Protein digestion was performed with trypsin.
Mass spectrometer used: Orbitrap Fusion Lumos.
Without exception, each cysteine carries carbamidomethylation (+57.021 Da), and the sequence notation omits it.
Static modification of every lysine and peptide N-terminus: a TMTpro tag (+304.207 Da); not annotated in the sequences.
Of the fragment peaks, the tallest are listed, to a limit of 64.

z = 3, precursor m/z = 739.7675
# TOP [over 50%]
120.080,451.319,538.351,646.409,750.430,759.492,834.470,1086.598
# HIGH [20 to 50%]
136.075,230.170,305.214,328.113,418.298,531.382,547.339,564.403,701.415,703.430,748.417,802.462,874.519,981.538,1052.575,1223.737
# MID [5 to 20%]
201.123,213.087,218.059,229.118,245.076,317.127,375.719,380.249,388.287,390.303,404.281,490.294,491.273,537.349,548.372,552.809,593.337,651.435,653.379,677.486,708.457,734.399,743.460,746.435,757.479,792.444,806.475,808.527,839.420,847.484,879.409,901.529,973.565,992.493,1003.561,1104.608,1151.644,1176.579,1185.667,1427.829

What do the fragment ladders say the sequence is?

A neutral mass of 2216.281 Da follows from the precursor at m/z 739.7675 with charge 3+.

y series, C-terminal end first, starting from the mass of water plus a proton (19.018):
y1 451.319: +432.301 = K(+304.21)
y2 538.351: +87.032 = S
y3 701.415: +163.064 = Y
y4 802.462: +101.047 = T
y5 901.529: +99.067 = V
Difference between MH+ and the last y ion: 1315.76 = an unread stretch

b series read N-terminus first; origin at a proton (1.007):
b1 418.298: +417.291 = L/I with the terminal +304.21
b2 547.339: +129.041 = E
b3 646.409: +99.070 = V
b4 759.492: +113.083 = L/I
b5 874.519: +115.027 = D
b6 1003.561: +129.042 = E
b7 1104.608: +101.047 = T

From b 1104.608, y 901.529 and the neutral mass: 212.16 = perhaps L/I + V (order unknown)

That gives LEVLDET<gap 212.16>VTYSK; these steps do not settle the rest. L = Leu or Ile.

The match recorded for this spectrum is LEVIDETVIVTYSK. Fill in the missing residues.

VI weighs 212.152, for the gap of 212.16.
Its calculated mass is 2216.280 Da, and the precursor gives 2216.281.

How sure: 99%
Peak annotations:
451.319  y(1)
538.351  y(2)
646.409  b(3)
1086.598  b(7)-H2O
759.492  b(4)
418.298  b(1)
874.519  b(5)
305.214  whole tag
547.339  b(2)
802.462  y(4)
701.415  y(3)
136.075  imm. Y
1003.561  b(6)
1104.608  b(7)
901.529  y(5)
1185.667  b(8)-H2O
390.303  a(1)
229.118  EV internal
245.076  DE internal
201.123  TV internal